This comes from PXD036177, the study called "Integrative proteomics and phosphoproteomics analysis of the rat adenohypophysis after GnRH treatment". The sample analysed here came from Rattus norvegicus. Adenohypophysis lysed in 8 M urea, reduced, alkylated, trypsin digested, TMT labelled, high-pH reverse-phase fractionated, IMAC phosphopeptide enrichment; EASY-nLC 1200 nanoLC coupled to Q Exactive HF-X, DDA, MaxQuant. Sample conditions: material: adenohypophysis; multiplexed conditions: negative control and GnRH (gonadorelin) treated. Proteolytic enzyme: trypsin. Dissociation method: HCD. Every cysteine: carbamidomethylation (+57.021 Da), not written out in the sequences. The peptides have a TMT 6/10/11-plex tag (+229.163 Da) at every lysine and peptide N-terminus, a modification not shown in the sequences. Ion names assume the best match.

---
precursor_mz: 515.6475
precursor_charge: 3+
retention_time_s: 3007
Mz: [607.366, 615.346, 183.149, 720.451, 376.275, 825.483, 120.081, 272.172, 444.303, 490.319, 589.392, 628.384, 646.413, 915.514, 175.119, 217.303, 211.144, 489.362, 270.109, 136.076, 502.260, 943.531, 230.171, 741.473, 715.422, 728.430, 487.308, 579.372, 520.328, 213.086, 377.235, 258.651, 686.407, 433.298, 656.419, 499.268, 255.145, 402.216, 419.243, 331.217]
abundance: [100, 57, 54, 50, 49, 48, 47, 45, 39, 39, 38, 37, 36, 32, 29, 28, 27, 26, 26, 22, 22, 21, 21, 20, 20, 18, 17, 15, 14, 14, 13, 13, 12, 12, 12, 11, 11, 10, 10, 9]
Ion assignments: y1 +R at 175.119, y2 +P at 272.172, y4 +TE at 502.260, y5 +L at 615.346, y6 +I at 728.430, y7 +P at 825.483, b1 +T at 331.217, b2 +L at 444.303, b3 +Y at 607.366, b4 +I at 720.451, y2-NH3 at 255.145, a3 at 579.372, int IP-CO at 183.149, int IP at 211.144, Imm-Y at 136.076, tag ion at 230.171
Best hit: TLYIPILTEPR
Certainty: almost certain
Mods: only the fixed ones
Theoretical neutral mass: 1543.9177 Da
Intensity explained: 50%
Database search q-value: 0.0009
Measured neutral mass: 1543.921 Da
Probable co-eluting peptide: FLVGPDGIPIMR, charge 3, m/z 515.30; its peaks: y3 at 419.243, b3 at 589.392, b4 at 646.413, y6 at 686.407, b7 at 915.514